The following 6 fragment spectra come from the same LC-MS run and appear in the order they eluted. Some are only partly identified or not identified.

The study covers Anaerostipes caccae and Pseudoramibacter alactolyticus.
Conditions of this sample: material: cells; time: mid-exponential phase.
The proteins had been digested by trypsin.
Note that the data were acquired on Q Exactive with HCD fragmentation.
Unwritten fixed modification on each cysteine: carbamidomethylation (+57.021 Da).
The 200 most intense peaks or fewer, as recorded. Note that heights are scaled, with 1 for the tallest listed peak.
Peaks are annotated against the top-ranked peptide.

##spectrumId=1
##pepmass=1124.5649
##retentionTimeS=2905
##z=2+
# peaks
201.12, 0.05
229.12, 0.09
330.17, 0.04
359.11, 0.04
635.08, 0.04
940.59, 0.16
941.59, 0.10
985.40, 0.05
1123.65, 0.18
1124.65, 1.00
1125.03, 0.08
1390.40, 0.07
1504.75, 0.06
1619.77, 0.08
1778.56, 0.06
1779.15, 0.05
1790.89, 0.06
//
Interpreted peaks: 940.59 y9; 1790.89 y17; 229.12 b2; 201.12 a2; 330.17 internal VET; 941.59 y9 isotope
Rank 1: EVVETADGEDFDPALQISLAK picked at isotope +1 0.60; alternatively something else 0.40
Precursor neutral mass: 2247.115 Da (M+1 peak)

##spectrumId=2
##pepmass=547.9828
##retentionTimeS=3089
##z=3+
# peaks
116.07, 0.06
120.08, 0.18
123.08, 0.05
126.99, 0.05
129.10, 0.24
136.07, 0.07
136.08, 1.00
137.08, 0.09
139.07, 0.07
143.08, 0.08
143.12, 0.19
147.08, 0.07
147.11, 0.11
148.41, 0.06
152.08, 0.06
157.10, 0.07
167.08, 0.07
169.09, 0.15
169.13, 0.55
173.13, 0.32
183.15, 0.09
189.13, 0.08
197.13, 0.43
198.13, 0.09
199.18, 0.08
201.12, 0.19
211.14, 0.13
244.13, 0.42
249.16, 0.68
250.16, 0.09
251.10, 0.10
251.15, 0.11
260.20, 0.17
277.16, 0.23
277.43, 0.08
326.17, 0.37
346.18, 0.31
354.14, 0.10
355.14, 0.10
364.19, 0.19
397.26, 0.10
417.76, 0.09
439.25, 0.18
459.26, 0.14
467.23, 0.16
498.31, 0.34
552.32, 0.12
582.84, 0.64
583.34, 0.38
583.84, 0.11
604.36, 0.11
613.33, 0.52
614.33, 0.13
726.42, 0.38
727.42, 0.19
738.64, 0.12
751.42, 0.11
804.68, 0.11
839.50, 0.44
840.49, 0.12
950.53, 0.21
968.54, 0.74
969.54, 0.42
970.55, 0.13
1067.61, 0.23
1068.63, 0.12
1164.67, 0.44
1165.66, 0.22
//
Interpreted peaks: 147.11 y1; 260.20 y2; 397.26 y3; 498.31 y4; 613.33 y5; 726.42 y6; 839.50 y7; 968.54 y8; 1067.61 y9; 1164.67 y10; 582.84 y10++; 277.16 b2; 364.19 b3; 129.10 y1-H2O; 950.53 y8-H2O; 346.18 b3-H2O; 459.26 b4-H2O; 249.16 a2; 169.13 internal PV-CO; 173.13 internal SI-CO; 183.15 internal IP-CO; 197.13 internal PV; 201.12 internal SI; 211.14 internal IP; 251.10 internal YS; 251.15 internal HL; 326.17 internal PVE; 354.14 internal DTH; 439.25 internal IPVE; 467.23 internal IDTH; 136.08 Imm-Y; 137.08 Imm-Y isotope; 198.13 internal PV isotope; 250.16 a2 isotope; 583.34 y10++ isotope; 583.84 y10++ 2nd isotope; 614.33 y5 isotope; 727.42 y6 isotope; 969.54 y8 isotope; 970.55 y8 2nd isotope
Rank 1: IYSIPVELIDTHLK picked at isotope +1 0.99
Share of listed intensity explained: 79%
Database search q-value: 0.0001
Precursor neutral mass: 1640.927 Da (M+1 peak)

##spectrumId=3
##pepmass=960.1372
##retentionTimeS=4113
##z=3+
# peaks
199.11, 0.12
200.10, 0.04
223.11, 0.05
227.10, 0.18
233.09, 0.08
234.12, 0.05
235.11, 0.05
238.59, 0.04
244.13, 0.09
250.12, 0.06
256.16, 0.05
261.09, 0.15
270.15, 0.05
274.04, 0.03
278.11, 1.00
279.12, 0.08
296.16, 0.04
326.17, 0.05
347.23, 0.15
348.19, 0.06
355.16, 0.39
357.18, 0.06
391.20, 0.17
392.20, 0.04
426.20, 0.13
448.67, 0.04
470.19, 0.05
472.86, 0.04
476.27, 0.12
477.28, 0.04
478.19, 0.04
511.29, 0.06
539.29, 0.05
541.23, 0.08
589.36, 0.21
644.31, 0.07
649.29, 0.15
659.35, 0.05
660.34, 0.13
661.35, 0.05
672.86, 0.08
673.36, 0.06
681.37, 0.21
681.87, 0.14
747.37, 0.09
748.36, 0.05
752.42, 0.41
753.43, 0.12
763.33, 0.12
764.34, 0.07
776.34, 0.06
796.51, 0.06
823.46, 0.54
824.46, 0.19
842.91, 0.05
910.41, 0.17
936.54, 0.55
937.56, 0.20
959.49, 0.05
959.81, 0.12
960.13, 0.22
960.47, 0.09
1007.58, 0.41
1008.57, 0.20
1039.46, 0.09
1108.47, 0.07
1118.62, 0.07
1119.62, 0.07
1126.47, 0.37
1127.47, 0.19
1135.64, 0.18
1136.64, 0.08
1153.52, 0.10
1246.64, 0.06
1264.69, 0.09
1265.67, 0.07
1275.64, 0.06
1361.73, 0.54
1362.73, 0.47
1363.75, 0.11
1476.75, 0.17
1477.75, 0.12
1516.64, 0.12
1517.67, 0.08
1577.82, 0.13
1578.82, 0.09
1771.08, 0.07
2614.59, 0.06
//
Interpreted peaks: 347.23 y3; 476.27 y4; 589.36 y5; 752.42 y6; 823.46 y7; 936.54 y8; 1007.58 y9; 1135.64 y10; 1264.69 y11; 1361.73 y12; 681.37 y12++; 1476.75 y13; 1577.82 y14; 278.11 b2; 391.20 b3; 660.34 b6; 747.37 b7; 1039.46 b9; 1153.52 b10; 1516.64 b13; 1118.62 y10-NH3; 672.86 y12-NH3++; 261.09 b2-NH3; 250.12 a2; 199.11 internal PT; 200.10 internal QA; 227.10 internal PE; 235.11 internal AY; 256.16 internal ALA; 270.15 internal PTA; 348.19 internal LAY; 355.16 internal PEQ; 357.18 internal PTAS; 426.20 internal PEQA; 470.19 internal DPEQ; 478.19 internal NFTD; 539.29 internal PEQAL; 649.29 internal PTASYE; 279.12 b2 isotope; 392.20 b3 isotope; 477.28 y4 isotope; 661.35 b6 isotope; 673.36 y12-NH3++ isotope; 681.87 y12++ isotope; 753.43 y6 isotope; 824.46 y7 isotope; 1119.62 y10-NH3 isotope; 1136.64 y10 isotope; 1362.73 y12 isotope; 1477.75 y13 isotope; 1578.82 y14 isotope
Rank 1: YNIPTASYENFTDPEQALAYLETVK picked at isotope +1 0.99
Share of listed intensity explained: 72%
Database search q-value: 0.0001
Precursor neutral mass: 2877.390 Da (M+1 peak)

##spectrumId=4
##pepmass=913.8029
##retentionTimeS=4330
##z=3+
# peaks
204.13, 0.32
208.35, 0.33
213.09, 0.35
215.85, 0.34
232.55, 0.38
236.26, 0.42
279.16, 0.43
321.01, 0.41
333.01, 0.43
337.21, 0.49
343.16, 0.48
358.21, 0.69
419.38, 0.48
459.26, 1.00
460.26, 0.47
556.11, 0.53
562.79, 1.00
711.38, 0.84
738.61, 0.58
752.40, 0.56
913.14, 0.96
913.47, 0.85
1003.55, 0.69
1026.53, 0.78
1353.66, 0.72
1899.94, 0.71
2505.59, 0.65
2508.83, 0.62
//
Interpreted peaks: 752.40 y7; 358.21 b4; 711.38 b8; 562.79 b12++; 343.16 internal VNE
Rank 1: KASAPGQAAVNELNDMLQFLHANQGL picked at isotope +2 0.60; alternatively something else 0.40
Precursor neutral mass: 2738.387 Da (M+2 peak)

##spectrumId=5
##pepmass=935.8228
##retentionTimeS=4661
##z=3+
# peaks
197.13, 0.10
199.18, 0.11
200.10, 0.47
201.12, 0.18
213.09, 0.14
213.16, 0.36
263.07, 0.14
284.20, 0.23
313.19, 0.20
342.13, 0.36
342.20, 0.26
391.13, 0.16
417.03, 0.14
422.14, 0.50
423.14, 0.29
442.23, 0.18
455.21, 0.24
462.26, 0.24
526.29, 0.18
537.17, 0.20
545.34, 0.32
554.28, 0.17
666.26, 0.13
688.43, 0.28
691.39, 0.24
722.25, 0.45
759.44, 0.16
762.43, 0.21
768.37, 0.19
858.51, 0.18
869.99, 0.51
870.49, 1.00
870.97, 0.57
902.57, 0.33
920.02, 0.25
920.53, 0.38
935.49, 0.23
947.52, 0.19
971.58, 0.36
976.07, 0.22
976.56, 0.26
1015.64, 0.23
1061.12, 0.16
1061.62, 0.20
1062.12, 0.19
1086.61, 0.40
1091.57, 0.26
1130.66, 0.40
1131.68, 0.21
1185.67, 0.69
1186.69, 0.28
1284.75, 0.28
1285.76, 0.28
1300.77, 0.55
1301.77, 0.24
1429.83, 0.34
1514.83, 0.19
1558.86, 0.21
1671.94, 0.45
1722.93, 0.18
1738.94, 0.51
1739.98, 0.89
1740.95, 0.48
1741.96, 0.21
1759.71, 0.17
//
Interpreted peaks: 545.34 y4; 759.44 y6; 858.51 y7; 971.58 y8; 1086.61 y9; 1185.67 y10; 1284.75 y11; 1738.94 y15; 869.99 y15++; 976.07 y17++; 1061.12 y19++; 422.14 b3-H2O; 537.17 b4-H2O; 722.25 b6-H2O; 284.20 internal GLL; 342.13 internal PDE; 342.20 internal ELV; 391.13 internal M(+15.99)DQ; 455.21 internal PDEL; 554.28 internal PDELV; 423.14 b3-H2O isotope; 870.49 y15++ isotope; 976.56 y17++ isotope; 1061.62 y19++ isotope; 1062.12 y19++ 2nd isotope; 1285.76 y11 isotope
Rank 1: EYM(+15.99)DQGLLVPDELVVDLVVDRIEK picked at isotope +2 0.90
Share of listed intensity explained: 45%
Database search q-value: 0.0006
Precursor neutral mass: 2804.447 Da (M+2 peak)

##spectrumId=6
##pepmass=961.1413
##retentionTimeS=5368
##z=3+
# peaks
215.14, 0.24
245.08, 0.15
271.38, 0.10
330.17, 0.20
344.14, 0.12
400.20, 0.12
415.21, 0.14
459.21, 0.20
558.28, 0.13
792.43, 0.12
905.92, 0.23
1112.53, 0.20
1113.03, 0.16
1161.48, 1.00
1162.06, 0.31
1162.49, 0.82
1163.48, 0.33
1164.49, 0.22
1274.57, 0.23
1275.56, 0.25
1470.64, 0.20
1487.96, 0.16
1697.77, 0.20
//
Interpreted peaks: 1161.48 y9; 1274.57 y10; 215.14 b2; 330.17 b3; 459.21 b4; 558.28 b5; 245.08 internal DE; 344.14 internal DEV
Rank 1: TLDEVVNWLLDLGHIPSFCTACYR picked at isotope +2 0.60; alternatively TLDEVVN(+0.98)WLLDLGHIPSFCTACYR picked at isotope +1 0.30
The 1 Da shift has two readings: isotope or deamidation.
Precursor neutral mass: 2880.402 Da (M+2 peak)